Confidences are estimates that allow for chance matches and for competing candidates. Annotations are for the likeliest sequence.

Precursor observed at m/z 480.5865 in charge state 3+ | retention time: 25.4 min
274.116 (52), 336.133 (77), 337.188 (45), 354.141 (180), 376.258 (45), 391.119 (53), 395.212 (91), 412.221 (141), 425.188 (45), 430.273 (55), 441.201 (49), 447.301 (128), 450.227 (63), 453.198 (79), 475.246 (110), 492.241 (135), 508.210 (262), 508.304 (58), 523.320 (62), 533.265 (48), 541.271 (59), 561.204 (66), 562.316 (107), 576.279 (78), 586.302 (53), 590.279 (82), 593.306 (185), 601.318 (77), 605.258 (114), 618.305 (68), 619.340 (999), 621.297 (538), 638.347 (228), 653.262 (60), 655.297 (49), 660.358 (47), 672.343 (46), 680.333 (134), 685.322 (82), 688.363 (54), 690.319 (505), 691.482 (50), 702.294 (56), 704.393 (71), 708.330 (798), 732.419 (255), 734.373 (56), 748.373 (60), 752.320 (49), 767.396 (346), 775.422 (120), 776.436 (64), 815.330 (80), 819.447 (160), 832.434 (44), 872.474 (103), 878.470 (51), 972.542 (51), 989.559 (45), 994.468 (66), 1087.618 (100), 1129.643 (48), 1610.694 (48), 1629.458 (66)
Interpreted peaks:
447.301 → y(4)
562.316 → y(5) +D
619.340 → y(6) +G
732.419 → y(7) +I
819.447 → y(8) +S
989.559 → y(10) +GL
354.141 → b(3) +SEH
508.210 → b(5) +PG
621.297 → b(6) +L
708.330 → b(7) +S
430.273 → y(4)-NH3
972.542 → y(10)-NH3
336.133 → b(3)-H2O
690.319 → b(7)-H2O
593.306 → a(6)
680.333 → a(7)
Top candidate: SEHPGLSIGDTAKK
ID confidence: high, 99%
PTMs: none
Molecular formula: C61H102N18O22
Calculated mass: 1438.7416 Da
Intensity explained: 55%
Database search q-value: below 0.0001
Protein: High mobility group protein B2 (HMGB2, P26583)
Residues: 115-128
Organism: Homo sapiens
Precursor neutral mass: 1438.738 Da

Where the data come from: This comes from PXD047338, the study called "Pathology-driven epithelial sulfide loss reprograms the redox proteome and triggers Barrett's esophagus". The sample was sourced from Homo sapiens. Proteolysis was carried out with trypsin. MS used: timsTOF Pro 2.